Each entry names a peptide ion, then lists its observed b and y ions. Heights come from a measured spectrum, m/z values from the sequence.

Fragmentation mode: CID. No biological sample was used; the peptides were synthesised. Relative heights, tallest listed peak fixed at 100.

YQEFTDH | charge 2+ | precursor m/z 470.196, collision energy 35
156.08 3 y1
271.10 2 y2
292.13 46 b2
372.15 6 y3
388.66 5 y6^2+
421.17 13 b3
519.22 19 y4
568.24 2 b4
648.26 100 y5
776.32 4 y6
784.31 2 b6

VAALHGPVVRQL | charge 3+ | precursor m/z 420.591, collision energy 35
132.10 2 y1
171.11 12 b2
242.15 1 b3
356.23 2 y6^2+
373.22 1 b8^2+
384.74 4 y7^2+
453.27 7 y8^2+
492.29 2 b5
509.81 9 y9^2+
515.33 5 y4
545.33 100 y10^2+
564.84 33 b11^2+
580.85 49 y11^2+
711.45 2 y6
768.47 2 y7

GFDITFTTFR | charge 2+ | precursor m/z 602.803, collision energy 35
205.10 6 b2
320.12 28 b3
322.19 14 y2
386.70 2 y6^2+
423.24 20 y3
433.21 28 b4
500.76 4 y8^2+
524.28 35 y4
534.26 37 b5
574.29 1 y9^2+
671.35 64 y5
681.32 20 b6
772.40 100 y6
782.37 13 b7
883.42 10 b8
885.48 18 y7
1000.51 25 y8
1030.49 2 b9

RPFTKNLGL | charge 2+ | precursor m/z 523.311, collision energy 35
189.12 9 y2
254.16 36 b2
302.21 13 y3
315.69 11 b5^2+
372.71 17 b6^2+
401.23 33 b3
416.25 5 y4
429.25 100 b7^2+
445.26 5 y8^2+
457.76 79 b8^2+
502.28 45 b4
544.35 8 y5
630.37 88 b5
645.39 7 y6
744.42 49 b6
792.46 5 y7
857.50 14 b7
889.51 25 y8
914.52 4 b8

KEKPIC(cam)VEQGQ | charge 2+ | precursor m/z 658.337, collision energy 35
204.10 5 y2
258.14 16 b2
298.69 2 b5^2+
332.16 16 y3
386.24 40 b3
428.24 4 b7^2+
461.20 12 y4
483.29 7 b4
492.76 4 b8^2+
529.77 5 y9^2+
556.79 53 b9^2+
560.27 12 y5
585.30 61 b10^2+
594.29 17 y10^2+
596.38 84 b5
720.30 28 y6
756.41 24 b6
833.38 2 y7
855.48 100 b7
930.43 87 y8
984.52 64 b8
1058.53 20 y9
1112.58 25 b9
1169.60 25 b10
1187.57 17 y10

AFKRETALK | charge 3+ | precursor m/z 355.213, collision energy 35
331.23 50 y3
423.26 100 y7^2+
459.26 50 b8^2+
496.80 50 y8^2+

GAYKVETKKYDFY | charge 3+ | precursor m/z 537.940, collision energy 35
182.08 9 y1
292.13 4 b3
329.15 8 y2
420.22 2 b4
482.74 50 y7^2+
503.29 2 b9^2+
519.29 8 b5
584.82 3 b10^2+
596.80 8 y9^2+
642.34 30 b11^2+
648.34 25 b6
660.85 14 y10^2+
715.87 100 b12^2+
735.33 6 y5
742.38 43 y11^2+
749.38 3 b7
863.43 1 y6
877.48 2 b8

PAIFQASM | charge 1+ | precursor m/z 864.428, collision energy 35
282.18 11 b3
308.13 1 y3
429.25 14 b4
436.19 16 y4
557.31 43 b5
583.25 35 y5
628.35 100 b6
696.34 10 y6
715.38 65 b7

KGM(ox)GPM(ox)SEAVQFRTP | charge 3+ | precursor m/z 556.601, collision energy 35
217.12 7 y2
317.64 1 b6^2+
324.68 14 y5^2+
333.16 2 b3
373.22 17 y3
374.21 16 y6^2+
390.18 1 b4
409.73 5 y7^2+
425.68 7 b8^2+
461.19 29 b9^2+
510.73 65 b10^2+
517.77 6 y9^2+
520.29 75 y4
574.76 41 b11^2+
634.27 7 b6
639.81 4 y11^2+
648.35 100 y5
668.32 2 y12^2+
721.30 2 b7
726.34 56 b13^2+
747.41 15 y6
776.87 96 b14^2+
818.45 6 y7
850.34 7 b8
921.38 20 b9
1020.45 12 b10

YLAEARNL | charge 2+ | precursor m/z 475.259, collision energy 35
246.14 2 y2
277.15 37 b2
337.19 2 y6^2+
348.19 9 b3
393.73 2 y7^2+
402.25 5 y3
409.71 5 b7^2+
548.27 1 b5
602.33 17 y5
673.36 100 y6
704.37 3 b6
786.45 3 y7
818.42 1 b7